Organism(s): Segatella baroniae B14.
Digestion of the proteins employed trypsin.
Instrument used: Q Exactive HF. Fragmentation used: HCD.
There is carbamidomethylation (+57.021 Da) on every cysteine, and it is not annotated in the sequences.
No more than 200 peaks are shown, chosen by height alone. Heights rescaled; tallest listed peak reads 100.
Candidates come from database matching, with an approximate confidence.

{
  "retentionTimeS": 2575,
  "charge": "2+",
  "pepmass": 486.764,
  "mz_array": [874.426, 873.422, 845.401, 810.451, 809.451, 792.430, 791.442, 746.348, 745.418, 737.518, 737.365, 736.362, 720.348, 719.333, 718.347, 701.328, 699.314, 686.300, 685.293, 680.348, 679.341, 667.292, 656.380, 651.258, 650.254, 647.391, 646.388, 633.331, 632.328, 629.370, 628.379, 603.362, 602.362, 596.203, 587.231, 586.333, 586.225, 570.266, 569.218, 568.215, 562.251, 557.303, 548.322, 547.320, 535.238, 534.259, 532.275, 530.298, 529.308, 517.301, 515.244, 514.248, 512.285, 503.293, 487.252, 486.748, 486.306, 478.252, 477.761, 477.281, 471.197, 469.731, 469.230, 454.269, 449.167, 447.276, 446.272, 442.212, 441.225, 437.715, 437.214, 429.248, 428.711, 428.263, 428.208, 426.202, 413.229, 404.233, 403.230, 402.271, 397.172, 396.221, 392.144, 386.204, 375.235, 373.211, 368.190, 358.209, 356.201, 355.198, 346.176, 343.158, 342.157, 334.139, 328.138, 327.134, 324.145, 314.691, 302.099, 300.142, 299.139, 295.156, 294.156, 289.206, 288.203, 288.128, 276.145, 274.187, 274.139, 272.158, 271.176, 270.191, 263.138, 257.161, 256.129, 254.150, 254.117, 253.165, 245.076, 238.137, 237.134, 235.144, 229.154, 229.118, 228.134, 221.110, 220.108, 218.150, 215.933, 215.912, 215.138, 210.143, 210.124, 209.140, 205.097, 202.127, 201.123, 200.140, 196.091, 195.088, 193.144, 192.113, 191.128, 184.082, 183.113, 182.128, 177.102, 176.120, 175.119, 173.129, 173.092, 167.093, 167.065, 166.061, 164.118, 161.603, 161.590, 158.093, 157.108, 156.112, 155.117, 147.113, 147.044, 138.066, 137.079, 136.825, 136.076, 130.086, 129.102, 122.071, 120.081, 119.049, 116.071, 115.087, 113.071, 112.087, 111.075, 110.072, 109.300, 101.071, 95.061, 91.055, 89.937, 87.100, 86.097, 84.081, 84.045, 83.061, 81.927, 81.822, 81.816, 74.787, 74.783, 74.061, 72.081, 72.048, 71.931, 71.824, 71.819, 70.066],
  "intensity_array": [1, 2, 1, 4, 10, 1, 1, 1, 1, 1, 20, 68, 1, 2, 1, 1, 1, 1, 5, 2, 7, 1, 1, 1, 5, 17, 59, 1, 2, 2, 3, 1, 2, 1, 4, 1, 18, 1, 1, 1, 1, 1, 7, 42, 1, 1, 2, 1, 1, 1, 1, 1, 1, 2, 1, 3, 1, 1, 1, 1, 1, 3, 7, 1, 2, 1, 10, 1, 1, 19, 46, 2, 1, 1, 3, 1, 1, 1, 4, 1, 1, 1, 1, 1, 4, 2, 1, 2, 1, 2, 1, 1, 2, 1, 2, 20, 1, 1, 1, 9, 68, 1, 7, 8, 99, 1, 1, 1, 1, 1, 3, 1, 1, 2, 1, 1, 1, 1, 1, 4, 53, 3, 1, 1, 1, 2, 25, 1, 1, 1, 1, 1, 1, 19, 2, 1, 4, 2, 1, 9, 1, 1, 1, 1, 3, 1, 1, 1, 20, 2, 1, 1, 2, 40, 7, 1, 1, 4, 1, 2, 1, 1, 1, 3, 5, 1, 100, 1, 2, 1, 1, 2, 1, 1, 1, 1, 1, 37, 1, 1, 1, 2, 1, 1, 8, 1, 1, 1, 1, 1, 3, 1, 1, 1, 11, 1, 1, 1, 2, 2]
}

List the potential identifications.
YYVTATVR - 90%

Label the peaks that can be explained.
y1	175.119
y2	274.187
y3	375.235
y4	446.272
y5	547.320
y6	646.388
y7	809.451
b2	327.134
b3	426.202
y1-H2O	157.108
y1-NH3	158.093
y2-NH3	257.161
y3-NH3	358.209
y4-H2O	428.263
y4-NH3	429.248
y5-H2O	529.308
y5-NH3	530.298
y6-H2O	628.379
y6-H2O++	314.691
y7-H2O	791.442
y7-NH3	792.430
y7-H2O++	396.221
a2	299.139
p-NH3++	478.252
int(VTA-H2O)	254.150
int(TAT-H2O)	256.129
int(VTA)	272.158
int(TAT)	274.139
int(VTAT)	373.211
imm(V)	72.081
imm(T)	74.061
imm(R-NH3)	112.087
imm(Y)	136.076
imm(Y) isotope	137.079
y1 isotope	176.120
a2 isotope	300.142
b2 isotope	328.138
y4 isotope	447.276
y5 isotope	548.322
y6 isotope	647.391
y7 isotope	810.451
Another precursor seems to contribute: VHGFEDLR [z=2] - b2 237.134, y2 288.203, b3 294.156, y3 403.230, b4 441.225, y4 532.275, b5 570.266, y5 679.341, b6 685.293, y6 736.362, y7 873.422